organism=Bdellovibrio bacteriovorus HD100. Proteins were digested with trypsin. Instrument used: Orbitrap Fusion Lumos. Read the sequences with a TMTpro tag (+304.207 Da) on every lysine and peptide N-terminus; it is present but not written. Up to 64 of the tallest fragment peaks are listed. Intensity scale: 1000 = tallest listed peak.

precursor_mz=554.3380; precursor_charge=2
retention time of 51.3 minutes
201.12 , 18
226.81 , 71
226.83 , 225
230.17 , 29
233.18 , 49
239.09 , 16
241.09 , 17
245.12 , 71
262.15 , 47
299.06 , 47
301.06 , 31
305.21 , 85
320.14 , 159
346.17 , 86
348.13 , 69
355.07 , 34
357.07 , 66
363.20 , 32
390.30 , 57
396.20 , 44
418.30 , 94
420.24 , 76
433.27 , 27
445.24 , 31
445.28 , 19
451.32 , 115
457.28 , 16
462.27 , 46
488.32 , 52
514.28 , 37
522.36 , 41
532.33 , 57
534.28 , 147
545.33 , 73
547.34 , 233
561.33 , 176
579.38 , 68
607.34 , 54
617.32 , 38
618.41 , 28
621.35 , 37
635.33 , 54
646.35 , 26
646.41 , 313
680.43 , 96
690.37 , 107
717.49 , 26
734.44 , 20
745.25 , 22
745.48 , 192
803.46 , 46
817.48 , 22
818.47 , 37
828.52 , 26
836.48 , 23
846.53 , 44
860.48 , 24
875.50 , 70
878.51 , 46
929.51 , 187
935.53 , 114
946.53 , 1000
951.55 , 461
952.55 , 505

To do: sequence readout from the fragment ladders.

The precursor ion at m/z 554.3380 carries charge 2+, so its neutral mass is 1106.661 Da.

y fragments, read from the C-terminus, starting with one water and one proton (19.018):
y2 262.15: +243.13 = a gap consistent with R + S
y3 363.20: +101.05 = T
y4 462.27: +99.07 = V
y5 561.33: +99.06 = V
y6 690.37: +129.04 = E
Going from the last y ion to the whole peptide (MH+): 417.30 = L/I with the terminal +304.21

b ions read from the N-terminal end; the starting point is a proton (1.007):
b1 418.30: +417.29 = L/I with the terminal +304.21
b2 547.34: +129.04 = E
b3 646.41: +99.07 = V
b4 745.48: +99.07 = V
b5 846.53: +101.05 = T
Gap between the last b ion and the whole peptide (MH+, less water): 243.13 = a gap consistent with R + S

Combined: LEVVT[gap 243.13]. These steps give only the mass of each gap. L stands for leucine or isoleucine, which have the same mass.

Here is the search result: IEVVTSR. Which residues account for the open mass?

The gap of 243.13 is SR, calculated 243.133.
Whole peptide: calculated 1106.662 Da, measured 1106.661.

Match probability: 99%
Marked peaks:
245.12 → y_2-NH3
262.15 → y_2
305.21 → intact tag
346.17 → y_3-NH3
363.20 → y_3
390.30 → a_1
418.30 → b_1
445.24 → y_4-NH3
462.27 → y_4
545.33 → parent-H2O²⁺
547.34 → b_2
561.33 → y_5
618.41 → a_3
646.41 → b_3
690.37 → y_6
745.48 → b_4
828.52 → b_5-H2O
846.53 → b_5